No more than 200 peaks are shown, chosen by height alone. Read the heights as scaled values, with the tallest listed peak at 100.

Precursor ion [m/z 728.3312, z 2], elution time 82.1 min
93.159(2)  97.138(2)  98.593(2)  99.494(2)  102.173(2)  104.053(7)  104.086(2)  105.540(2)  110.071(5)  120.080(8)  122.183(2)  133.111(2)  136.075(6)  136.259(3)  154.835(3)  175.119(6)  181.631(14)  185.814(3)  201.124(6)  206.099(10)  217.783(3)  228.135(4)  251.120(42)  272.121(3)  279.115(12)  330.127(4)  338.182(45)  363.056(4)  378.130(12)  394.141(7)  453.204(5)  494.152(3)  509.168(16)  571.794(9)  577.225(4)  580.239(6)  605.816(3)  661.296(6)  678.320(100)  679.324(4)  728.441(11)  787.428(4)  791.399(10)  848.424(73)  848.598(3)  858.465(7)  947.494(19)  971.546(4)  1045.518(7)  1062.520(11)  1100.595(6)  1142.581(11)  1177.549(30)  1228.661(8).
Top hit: MFDDVGIPQDYR [99%]
Precursor error: -1.5 ppm; Bonds covered: 9 of 11; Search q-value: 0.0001; Precursor neutral mass: 1454.648 Da; Residues whose order the peaks leave open: M1-F2, P8-Q9
Marked peaks: 678.320 y5, 848.424 y7, 338.182 y2, 251.120 a2, 1177.549 y10, 947.494 y8, 509.168 b4, 279.115 b2, 378.130 FDD internal, 1062.520 y9, 791.399 y6, 120.080 immonium F, 394.141 b3, 104.053 immonium M, 175.119 y1, 661.296 y5-NH3, 136.075 immonium Y, 453.204 y3, 330.127 DDV internal, 679.324 y5 isotope

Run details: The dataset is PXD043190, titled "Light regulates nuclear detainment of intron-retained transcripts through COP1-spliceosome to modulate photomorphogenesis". The origin of the sample is Arabidopsis thaliana. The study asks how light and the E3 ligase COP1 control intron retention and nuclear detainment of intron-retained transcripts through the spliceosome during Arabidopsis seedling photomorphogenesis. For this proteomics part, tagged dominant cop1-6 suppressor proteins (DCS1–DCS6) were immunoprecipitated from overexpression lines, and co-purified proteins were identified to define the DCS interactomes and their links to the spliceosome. Recorded for this sample: genotype: DCS1 overexpression (YFP tag); treatment: immunoprecipitation bait DCS1 (YFP tag). Proteins were digested with trypsin. Spectra from Orbitrap Fusion, fragmentation method HCD.